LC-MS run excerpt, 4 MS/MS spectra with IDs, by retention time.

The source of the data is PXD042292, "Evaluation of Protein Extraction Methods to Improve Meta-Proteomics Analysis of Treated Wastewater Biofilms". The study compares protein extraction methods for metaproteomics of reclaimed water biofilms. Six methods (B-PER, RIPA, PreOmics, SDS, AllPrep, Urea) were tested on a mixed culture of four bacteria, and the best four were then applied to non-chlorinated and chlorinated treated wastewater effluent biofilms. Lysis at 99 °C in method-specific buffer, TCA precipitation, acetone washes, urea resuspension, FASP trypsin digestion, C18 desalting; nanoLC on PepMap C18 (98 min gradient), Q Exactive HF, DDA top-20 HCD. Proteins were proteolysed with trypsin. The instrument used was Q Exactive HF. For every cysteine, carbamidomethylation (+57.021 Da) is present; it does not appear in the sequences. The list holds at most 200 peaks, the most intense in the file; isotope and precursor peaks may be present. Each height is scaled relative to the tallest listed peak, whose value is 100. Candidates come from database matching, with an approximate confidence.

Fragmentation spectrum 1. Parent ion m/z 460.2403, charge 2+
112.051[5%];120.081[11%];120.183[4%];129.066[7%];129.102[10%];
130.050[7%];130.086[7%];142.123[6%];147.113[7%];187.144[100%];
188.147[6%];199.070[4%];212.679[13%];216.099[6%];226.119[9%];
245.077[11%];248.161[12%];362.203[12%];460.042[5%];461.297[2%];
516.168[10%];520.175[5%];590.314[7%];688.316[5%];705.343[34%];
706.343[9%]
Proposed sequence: TIDEVNTK, very strong, 99%
Modified residues: none; Mass error: +0.2 ppm; Bond coverage: 5 of 7; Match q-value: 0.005; Source protein: Glucose-6-phosphate isomerase (pgi, P64194); Protein's organism: Staphylococcus aureus
Fragment annotation: 129.10 -> y1-H2O, 130.09 -> y1-NH3, 147.11 -> y1, 187.14 -> a2, 188.15 -> a2 13C, 216.10 -> NT internal, 245.08 -> DE internal, 248.16 -> y2, 362.20 -> y3, 590.31 -> y5, 688.32 -> y6-NH3, 705.34 -> y6, 706.34 -> y6 13C

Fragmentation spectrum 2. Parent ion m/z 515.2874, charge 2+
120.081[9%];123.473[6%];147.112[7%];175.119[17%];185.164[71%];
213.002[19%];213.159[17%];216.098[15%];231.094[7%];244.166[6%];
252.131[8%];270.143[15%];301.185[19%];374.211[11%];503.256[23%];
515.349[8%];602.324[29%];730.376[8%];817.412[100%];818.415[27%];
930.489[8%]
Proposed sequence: VISQVEAQR, very strong, 99%
Modified residues: none; Mass error: -1.2 ppm; Bond coverage: 7 of 8; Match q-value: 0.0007; Source protein: Metalloprotease PmbA (pmbA, P0AFK1); Protein's organism: Escherichia coli
Fragment annotation: 175.12 -> y1, 185.16 -> a2, 213.16 -> b2, 216.10 -> SQ internal, 252.13 -> y4^2+, 374.21 -> y3, 503.26 -> y4, 602.32 -> y5, 730.38 -> y6, 817.41 -> y7, 818.42 -> y7 13C, 930.49 -> y8

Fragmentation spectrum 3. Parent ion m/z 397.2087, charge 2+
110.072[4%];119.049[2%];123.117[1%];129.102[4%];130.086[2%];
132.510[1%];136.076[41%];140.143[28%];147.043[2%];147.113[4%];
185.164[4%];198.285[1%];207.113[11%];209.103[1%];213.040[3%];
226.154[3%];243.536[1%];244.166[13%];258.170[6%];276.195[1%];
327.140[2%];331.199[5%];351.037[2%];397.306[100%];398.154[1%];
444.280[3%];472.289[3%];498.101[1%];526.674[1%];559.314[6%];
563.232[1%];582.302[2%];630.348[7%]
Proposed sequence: YADISPK, very strong, 99%
Modified residues: none; Mass error: +1.4 ppm; Bond coverage: 6 of 6; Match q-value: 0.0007; Source protein: Outer membrane protein W (L292_0989, S7WJB7); Protein's organism: Acinetobacter junii
Fragment annotation: 129.10 -> y1-H2O, 130.09 -> y1-NH3, 136.08 -> imm Y, 147.11 -> y1, 207.11 -> a2, 226.15 -> y2-H2O, 244.17 -> y2, 331.20 -> y3, 444.28 -> y4, 559.31 -> y5, 630.35 -> y6

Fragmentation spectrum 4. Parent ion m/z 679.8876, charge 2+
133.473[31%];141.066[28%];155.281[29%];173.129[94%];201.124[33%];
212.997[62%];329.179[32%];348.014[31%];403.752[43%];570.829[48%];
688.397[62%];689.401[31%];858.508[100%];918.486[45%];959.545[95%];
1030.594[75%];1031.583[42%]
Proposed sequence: SLQATGLEVTAIR, strong, 90%
Modified residues: none; Mass error: +3.0 ppm; Bond coverage: 5 of 12; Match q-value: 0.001
Fragment annotation: 173.13 -> a2, 201.12 -> b2, 329.18 -> b3, 570.83 -> y11-H2O^2+, 688.40 -> y6, 689.40 -> y6 13C, 858.51 -> y8, 959.55 -> y9, 1030.59 -> y10